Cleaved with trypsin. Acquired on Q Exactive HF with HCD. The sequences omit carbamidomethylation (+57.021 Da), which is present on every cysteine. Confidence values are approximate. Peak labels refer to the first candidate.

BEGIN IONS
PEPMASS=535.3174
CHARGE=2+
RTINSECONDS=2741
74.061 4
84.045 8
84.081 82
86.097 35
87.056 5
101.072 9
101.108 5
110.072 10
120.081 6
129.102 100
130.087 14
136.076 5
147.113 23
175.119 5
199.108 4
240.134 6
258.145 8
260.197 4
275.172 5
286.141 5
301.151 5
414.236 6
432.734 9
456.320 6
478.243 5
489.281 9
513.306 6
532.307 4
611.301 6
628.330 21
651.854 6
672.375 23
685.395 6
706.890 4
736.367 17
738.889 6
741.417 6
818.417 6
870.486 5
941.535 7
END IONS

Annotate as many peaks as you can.
- 147.113: y1 +K
- 260.197: y2 +L
- 456.320: y4 +PV
- 941.535: y9
- 414.236: b4
- 129.102: y1-H2O
- 130.087: y1-NH3
- 101.108: a1
- 286.141: int(AVD)
- 84.045: immonium E-H2O
- 84.081: immonium K-NH3
- 86.097: immonium L/I

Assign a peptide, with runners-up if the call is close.
KAVDAEPVLK 99%